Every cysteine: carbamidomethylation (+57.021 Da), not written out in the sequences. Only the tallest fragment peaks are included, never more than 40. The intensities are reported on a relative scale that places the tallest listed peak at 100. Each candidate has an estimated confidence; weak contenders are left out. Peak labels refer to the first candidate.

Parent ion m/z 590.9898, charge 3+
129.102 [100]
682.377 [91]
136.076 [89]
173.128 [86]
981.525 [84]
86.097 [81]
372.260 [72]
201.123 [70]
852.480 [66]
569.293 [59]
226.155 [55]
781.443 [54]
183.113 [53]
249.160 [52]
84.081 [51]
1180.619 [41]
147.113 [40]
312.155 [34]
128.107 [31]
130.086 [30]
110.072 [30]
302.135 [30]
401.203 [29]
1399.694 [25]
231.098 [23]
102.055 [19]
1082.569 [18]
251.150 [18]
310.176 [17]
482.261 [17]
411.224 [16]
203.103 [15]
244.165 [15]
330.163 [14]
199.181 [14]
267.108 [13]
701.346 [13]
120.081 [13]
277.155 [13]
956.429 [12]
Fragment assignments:
* 84.08 = immonium K-17
* 86.10 = immonium L/I
* 102.06 = immonium E
* 110.07 = immonium H
* 129.10 = y1-18
* 130.09 = y1-17
* 136.08 = immonium Y
* 147.11 = y1
* 249.16 = a2
* 277.16 = b2
* 372.26 = y3
* 1399.69 = b11
Likeliest peptide: YLEHWLNLSKDPKK - 0.60

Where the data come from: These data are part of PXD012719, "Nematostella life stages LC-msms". Species sampled: Nematostella vectensis. Protease for the digest: trypsin. Spectra were acquired on Q Exactive. Peaks come from MaxQuant's processed lists, in which most multiply charged fragments are given as 1+.